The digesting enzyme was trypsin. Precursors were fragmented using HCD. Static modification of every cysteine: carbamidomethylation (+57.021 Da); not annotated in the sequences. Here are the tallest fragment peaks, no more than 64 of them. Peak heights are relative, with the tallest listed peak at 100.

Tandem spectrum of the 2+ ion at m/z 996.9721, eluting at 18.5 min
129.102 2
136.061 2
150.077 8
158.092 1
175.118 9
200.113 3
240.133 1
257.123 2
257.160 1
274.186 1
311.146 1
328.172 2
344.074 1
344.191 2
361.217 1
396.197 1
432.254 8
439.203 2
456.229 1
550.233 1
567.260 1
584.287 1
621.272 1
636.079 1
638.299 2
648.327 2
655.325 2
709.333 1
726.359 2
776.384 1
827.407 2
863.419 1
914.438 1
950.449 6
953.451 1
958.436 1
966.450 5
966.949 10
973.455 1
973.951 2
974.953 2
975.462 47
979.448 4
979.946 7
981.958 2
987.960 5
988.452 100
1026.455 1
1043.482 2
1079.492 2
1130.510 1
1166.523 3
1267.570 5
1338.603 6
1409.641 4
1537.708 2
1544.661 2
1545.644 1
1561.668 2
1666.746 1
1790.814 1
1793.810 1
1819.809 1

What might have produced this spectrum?
* (+43.01)-RQQQAATSESSQSEASVR - 99%

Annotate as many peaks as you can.
y1-NH3+ 158.092
y1+ 175.118
b1+ 200.113
internal QQ 257.123
y2-NH3+ 257.160
y2+ 274.186
b2-NH3+ 311.146
b2+ 328.172
y3-NH3+ 344.191
y3+ 361.217
y4+ 432.254
b3-NH3+ 439.203
b3+ 456.229
b4-NH3+ 567.260
b4+ 584.287
b5-NH3+ 638.299
y6+ 648.327
b5+ 655.325
b6-NH3+ 709.333
b6+ 726.359
y7+ 776.384
b7+ 827.407
y8+ 863.419
b8+ 914.438
y9+ 950.449
precursor-H2O++ 987.960
precursor-NH3++ 988.452
b9-NH3+ 1026.455
b9+ 1043.482
y10+ 1079.492
b10+ 1130.510
y11+ 1166.523
y12+ 1267.570
y13+ 1338.603
y14+ 1409.641
y15+ 1537.708
b14-NH3+ 1544.661
b14+ 1561.668
y17+ 1793.810